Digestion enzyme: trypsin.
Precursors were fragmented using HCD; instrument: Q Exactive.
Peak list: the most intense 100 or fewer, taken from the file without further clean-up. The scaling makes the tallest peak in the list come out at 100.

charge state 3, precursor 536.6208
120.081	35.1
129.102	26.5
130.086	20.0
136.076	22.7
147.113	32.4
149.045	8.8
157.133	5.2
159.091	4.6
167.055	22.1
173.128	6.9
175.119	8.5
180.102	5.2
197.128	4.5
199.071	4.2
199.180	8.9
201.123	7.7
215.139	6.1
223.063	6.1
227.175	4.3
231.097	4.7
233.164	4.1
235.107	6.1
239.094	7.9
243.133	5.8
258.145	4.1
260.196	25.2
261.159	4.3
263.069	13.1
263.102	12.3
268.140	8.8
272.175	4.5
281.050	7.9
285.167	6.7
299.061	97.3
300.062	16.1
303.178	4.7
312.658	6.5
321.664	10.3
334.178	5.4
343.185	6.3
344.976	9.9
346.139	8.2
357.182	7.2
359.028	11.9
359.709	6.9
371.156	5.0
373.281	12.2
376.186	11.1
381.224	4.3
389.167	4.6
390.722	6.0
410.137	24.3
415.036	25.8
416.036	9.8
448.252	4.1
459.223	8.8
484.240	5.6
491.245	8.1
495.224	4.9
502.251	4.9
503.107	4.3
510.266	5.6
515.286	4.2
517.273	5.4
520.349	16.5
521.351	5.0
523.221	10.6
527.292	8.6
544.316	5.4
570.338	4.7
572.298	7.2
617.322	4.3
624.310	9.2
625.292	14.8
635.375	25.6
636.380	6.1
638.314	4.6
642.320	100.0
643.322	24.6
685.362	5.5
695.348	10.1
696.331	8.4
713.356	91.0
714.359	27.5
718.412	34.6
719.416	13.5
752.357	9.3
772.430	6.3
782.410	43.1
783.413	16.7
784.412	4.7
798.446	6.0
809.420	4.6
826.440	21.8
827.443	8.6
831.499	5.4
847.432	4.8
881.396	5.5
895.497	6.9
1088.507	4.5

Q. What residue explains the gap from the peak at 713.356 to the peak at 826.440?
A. They sit 113.084 apart, and that matches leucine or isoleucine (L/I) (residue mass 113.084).

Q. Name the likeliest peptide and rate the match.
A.
1) QRIEDALM(ox)DFLLK, probability 99%

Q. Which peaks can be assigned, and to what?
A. 147.113 y1; 260.196 y2; 373.281 y3; 520.349 y4; 635.375 y5; 782.410 y6; 895.497 y7; 448.252 y7(2+); 285.167 b2; 527.292 b4; 642.320 b5; 321.664 b5(2+); 713.356 b6; 357.182 b6(2+); 826.440 b7; 1088.507 b9; 129.102 y1-18; 130.086 y1-17; 718.412 y6-64; 831.499 y7-64; 268.140 b2-17; 381.224 b3-17; 510.266 b4-17; 624.310 b5-18; 625.292 b5-17; 312.658 b5-18(2+); 695.348 b6-18; 696.331 b6-17; 809.420 b7-17; 685.362 a6; 798.446 a7; 515.286 parent-64(3+); 199.180 internal LL-28; 215.139 internal IE-28; 227.175 internal LL; 233.164 internal FL-28; 235.107 internal DF-28; 243.133 internal IE; 261.159 internal FL; 263.069 internal M(ox)D; 263.102 internal DF; 376.186 internal DFL; 410.137 internal M(ox)DF; 523.221 internal LM(ox)DF; 120.081 immonium F; 521.351 y4+i; 636.380 y5+i; 643.322 b5+i; 714.359 b6+i; 719.416 y6-64+i; 783.413 y6+i; 784.412 y6+2i; 827.443 b7+i

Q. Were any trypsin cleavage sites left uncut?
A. Count: 1. Location: after R2.